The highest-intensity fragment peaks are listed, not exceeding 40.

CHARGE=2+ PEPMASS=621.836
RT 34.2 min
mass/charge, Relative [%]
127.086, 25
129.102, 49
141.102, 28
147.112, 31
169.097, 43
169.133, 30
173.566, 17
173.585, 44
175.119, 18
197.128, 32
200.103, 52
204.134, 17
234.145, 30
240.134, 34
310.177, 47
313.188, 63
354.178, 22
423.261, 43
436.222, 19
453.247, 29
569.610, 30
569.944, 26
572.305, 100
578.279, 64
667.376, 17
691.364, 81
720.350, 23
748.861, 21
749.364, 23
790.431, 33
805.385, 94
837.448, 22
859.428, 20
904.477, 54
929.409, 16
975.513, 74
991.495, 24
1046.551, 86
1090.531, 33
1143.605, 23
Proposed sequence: VPAANVLSQESK, very high
Chemical formula: C53H91N15O19
Theoretical neutral mass: 1241.6616 Da
Cleavages seen: 9 of 11
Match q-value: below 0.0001
Order taken from the database: S8-E10
Ions assigned: 129.102 -> y1-H2O, 141.102 -> internal PA-CO, 147.112 -> y1, 169.097 -> internal PA, 169.133 -> a2, 197.128 -> b2, 234.145 -> y2, 240.134 -> internal PAA, 354.178 -> internal PAAN, 436.222 -> b5-NH3, 453.247 -> b5, 572.305 -> y11²⁺, 578.279 -> y5, 691.364 -> y6, 790.431 -> y7, 904.477 -> y8, 975.513 -> y9, 1046.551 -> y10, 1143.605 -> y11

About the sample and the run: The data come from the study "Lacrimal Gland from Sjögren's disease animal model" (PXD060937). Species sampled: Mus musculus. Recorded for this sample: material: lacrimal gland; strain: NOR/LtJ (NOD-derived); health: Sjögren's disease model (dry eye); time: 38 weeks of age; extract: urea lysate, S-Trap tryptic digest. Proteins were proteolysed with trypsin. These are HCD spectra acquired on Orbitrap Fusion ETD.